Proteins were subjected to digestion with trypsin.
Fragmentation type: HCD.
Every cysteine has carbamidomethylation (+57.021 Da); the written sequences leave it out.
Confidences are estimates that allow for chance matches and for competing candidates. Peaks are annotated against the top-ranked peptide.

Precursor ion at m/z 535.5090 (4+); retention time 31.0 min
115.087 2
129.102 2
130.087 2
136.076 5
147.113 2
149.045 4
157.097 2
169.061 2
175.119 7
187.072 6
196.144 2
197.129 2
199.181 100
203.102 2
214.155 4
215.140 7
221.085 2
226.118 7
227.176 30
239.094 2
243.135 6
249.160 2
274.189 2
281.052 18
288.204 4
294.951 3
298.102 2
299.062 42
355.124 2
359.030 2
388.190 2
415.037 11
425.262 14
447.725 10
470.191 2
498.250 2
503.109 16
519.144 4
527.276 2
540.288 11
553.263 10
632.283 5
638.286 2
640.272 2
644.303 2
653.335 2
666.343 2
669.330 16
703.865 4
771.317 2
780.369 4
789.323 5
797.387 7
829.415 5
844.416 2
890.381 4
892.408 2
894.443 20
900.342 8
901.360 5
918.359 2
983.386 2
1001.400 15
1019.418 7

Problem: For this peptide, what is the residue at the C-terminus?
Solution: Arginine (R)

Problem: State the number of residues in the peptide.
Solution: Its length is 18 residues.

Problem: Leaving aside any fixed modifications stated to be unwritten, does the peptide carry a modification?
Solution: Nope.

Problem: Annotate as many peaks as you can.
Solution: 175.119: y1, 288.204: y2, 425.262: y3, 540.288: y4, 669.330: y5, 797.387: y6, 894.443: y7, 447.725: y7²⁺, 498.250: y8²⁺, 892.408: y15²⁺, 638.286: y16³⁺, 227.176: b2, 780.369: y6-NH3, 199.181: a2, 169.061: internal-EG-H2O, 187.072: internal-EG, 215.140: internal-LE-CO, 226.118: internal-PQ, 243.135: internal-LE, 470.191: internal-PQED

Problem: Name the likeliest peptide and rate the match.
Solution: LLEGGEERMETPQEDHLR (confidence 99%)